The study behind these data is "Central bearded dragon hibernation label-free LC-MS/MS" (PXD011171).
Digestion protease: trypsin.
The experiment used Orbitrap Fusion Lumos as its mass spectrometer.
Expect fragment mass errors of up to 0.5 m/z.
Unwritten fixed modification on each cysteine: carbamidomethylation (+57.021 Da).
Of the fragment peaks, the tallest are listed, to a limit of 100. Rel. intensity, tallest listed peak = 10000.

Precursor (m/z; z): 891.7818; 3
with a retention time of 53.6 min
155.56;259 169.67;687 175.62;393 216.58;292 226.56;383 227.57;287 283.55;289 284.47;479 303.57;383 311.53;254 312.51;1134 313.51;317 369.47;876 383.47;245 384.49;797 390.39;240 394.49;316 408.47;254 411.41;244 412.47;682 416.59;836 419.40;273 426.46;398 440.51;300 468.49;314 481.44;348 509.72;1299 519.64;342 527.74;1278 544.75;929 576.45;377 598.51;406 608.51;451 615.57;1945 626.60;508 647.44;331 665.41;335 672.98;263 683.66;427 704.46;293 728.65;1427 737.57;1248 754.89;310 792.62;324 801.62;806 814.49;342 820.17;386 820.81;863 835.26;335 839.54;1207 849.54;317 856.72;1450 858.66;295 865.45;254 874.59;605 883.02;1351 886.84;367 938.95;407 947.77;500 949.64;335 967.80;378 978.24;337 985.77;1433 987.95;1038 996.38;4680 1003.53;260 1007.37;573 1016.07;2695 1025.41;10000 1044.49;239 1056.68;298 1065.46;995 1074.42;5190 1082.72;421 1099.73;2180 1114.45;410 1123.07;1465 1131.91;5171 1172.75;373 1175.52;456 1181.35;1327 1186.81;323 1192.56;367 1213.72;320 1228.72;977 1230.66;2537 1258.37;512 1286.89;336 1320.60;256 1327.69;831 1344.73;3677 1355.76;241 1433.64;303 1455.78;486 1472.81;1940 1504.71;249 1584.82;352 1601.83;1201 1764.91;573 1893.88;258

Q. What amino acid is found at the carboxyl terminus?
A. Arginine, R.

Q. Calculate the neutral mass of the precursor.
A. (m/z − 1.00728) × 3 = 2672.324 Da.

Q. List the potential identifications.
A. TGGPVDVGPEYEKNMNEQIAKLQR (0.99)

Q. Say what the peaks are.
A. b5+ at 412.47, y3+ at 416.59, y4+ at 544.75, b7-H2O+ at 608.51, y5+ at 615.57, y11++ at 672.98, y6+ at 728.65, y13++ at 801.62, y22+++ or y7-NH3+ at 839.54, y7+ at 856.72, y14++ at 883.02, y15++ at 947.77, y8+ at 985.77, y16++ at 996.38, b20++ or y18-H2O++ at 1065.46, y18++ at 1074.42, y9-NH3+ at 1082.72, y9+ at 1099.73, y19++ at 1131.91, y20++ at 1181.35, y10-NH3+ at 1213.72, y10+ at 1230.66, y22++ at 1258.37, y23++ at 1286.89, y11-NH3+ at 1327.69, y11+ at 1344.73, y12+ at 1472.81, y13+ at 1601.83, y14+ at 1764.91

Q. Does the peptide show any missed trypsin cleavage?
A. The enzyme failed to cut after K13 and K21, giving a count of 2.